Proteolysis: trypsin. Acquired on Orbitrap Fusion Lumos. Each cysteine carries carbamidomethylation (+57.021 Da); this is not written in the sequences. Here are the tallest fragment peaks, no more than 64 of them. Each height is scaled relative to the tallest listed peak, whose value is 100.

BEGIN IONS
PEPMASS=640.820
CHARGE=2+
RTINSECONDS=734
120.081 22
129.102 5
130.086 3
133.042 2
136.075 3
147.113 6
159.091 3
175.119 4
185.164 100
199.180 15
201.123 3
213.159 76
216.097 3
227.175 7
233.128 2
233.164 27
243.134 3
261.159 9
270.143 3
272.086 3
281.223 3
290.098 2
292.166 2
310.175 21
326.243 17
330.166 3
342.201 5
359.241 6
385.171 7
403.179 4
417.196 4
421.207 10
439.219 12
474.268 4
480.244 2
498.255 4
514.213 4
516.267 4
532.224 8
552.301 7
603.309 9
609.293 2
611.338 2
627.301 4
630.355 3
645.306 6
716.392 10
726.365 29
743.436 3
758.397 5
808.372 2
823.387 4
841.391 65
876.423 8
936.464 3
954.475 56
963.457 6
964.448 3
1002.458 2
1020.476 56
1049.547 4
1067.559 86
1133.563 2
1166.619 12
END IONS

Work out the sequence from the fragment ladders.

The precursor sits at m/z 640.820 with charge 2+, so the neutral mass is 1279.625 Da.

y series | from C-terminus | start H2O + H+ (19.018):
y1 175.119: +156.101 = R
y3 359.241: +184.122 = possibly A + L/I
y4 474.268: +115.027 = D
y5 603.309: +129.041 = E
y6 716.392: +113.083 = L/I
y7 876.423: +160.031 = C(+57.02)
y8 963.457: +87.034 = S
y9 1020.476: +57.019 = G
y10 1133.563: +113.087 = L/I
End of the y ladder to MH+: 147.07 = F

From these steps alone: FLGSCLED(184.122 Da)R. L stands for leucine or isoleucine, which have the same mass.

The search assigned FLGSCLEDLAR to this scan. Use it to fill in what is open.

LA accounts for the 184.122 gap (calc. 184.121).
Its calculated mass is 1279.623 Da, and the precursor gives 1279.625.

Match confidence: 99%
Identified fragments: y1 (175.119) | y3 (359.241) | y4 (474.268) | y5 (603.309) | y6 (716.392) | y7 (876.423) | y8 (963.457) | y9 (1020.476) | y10 (1133.563) | b2 (261.159) | y9-H2O (1002.458) | a2 (233.164) | Imm-F (120.081) | Imm-C(cam) (133.042)